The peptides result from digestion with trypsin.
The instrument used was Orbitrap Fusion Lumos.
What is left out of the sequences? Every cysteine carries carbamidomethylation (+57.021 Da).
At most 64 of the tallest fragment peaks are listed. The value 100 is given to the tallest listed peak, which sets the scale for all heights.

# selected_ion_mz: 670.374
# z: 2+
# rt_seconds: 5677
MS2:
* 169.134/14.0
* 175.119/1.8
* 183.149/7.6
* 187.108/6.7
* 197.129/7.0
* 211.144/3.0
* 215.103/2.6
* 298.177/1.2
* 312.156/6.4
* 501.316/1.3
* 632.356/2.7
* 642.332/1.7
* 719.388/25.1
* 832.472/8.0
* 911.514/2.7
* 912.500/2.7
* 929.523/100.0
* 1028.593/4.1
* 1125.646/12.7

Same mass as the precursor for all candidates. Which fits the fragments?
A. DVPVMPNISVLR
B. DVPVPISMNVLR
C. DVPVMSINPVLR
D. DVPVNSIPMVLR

Candidate B. Counting the matched b and y ions gives 6 for A, 10 for B, 6 for C and 6 for D.

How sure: 0.99
Fragment annotation: [(929.523, "y8"), (719.388, "y6"), (169.134, "int(VP-CO)"), (1125.646, "y10"), (832.472, "y7"), (183.149, "int(PI-CO)"), (197.129, "int(VP)"), (187.108, "a2"), (312.156, "b3"), (1028.593, "y9"), (211.144, "int(PI)"), (632.356, "y5"), (912.500, "y8-NH3"), (911.514, "y8-H2O"), (215.103, "b2"), (175.119, "y1"), (642.332, "int(PISMNV)"), (501.316, "y4"), (298.177, "int(PIS)")]